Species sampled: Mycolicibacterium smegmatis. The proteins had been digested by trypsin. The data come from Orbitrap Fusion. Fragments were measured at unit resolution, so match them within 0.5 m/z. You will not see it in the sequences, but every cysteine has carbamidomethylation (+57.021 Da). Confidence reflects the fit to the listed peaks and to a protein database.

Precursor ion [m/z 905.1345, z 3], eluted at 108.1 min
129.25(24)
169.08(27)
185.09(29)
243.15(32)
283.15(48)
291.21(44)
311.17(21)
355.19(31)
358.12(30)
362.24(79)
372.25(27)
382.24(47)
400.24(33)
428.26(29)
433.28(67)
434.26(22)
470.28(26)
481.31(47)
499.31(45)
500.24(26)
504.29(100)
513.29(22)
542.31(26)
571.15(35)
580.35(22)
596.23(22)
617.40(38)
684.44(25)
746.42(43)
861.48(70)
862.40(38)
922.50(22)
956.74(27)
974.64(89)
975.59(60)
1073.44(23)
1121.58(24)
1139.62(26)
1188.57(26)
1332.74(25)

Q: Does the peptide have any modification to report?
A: No reportable modification.

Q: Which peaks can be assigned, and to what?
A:
mz,ion
291.21,y3 +GSK
362.24,y4 +A
433.28,y5 +A
504.29,y6 +A
617.40,y7 +I
746.42,y8 +E
861.48,y9 +D
974.64,y10 +L
1073.44,y11 +V
1188.57,y12 +D
1332.74,y14 +GS
400.24,b5
499.31,b6 +V
1139.62,b13
283.15,b4-18
382.24,b5-18
481.31,b6-18
580.35,b7-18
922.50,b10-18
1121.58,b13-18
372.25,a5
684.44,a8
129.25,b2 or y1-18
434.26,y5 13C
862.40,y9 13C
975.59,y10 13C

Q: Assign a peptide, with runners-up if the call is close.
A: AGATVVVNDIAGALEGSDVLDEIAAAGSK
Certainty: firm

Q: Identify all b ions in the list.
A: b5, b6 and b13.

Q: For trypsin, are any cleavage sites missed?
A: Zero.